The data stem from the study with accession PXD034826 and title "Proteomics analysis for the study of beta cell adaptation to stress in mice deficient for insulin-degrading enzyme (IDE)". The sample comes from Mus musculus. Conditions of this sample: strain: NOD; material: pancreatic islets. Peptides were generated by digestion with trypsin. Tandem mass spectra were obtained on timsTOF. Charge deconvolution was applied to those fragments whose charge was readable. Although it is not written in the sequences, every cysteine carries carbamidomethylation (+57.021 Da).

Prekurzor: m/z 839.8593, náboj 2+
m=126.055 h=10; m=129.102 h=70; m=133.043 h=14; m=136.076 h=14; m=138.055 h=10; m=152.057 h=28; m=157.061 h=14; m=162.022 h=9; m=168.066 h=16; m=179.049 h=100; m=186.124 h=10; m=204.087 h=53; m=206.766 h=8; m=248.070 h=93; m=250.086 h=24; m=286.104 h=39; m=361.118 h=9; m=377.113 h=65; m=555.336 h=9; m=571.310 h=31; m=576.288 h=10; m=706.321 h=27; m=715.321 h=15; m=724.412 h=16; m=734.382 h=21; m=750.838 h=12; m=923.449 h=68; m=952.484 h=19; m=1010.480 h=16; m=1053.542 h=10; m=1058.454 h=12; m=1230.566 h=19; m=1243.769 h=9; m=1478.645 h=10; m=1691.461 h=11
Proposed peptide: KGSGGSEHVLTCDTAC
Probability correct: 90%
Modifications: only the fixed ones
Mass error: -2.8 ppm
Bond coverage: 5 of 15
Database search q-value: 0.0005
Neutral mass: 1677.704 Da
Specificity: one end was not made by the enzyme
Peaks accounted for: 133.043: imm. C(cam); 179.049: y1; 186.124: b2; 250.086: y2; 377.113: internal-TCD; 706.321: b14-H2O^2; 715.321: b14^2; 750.838: b15^2; 952.484: b10; 1053.542: b11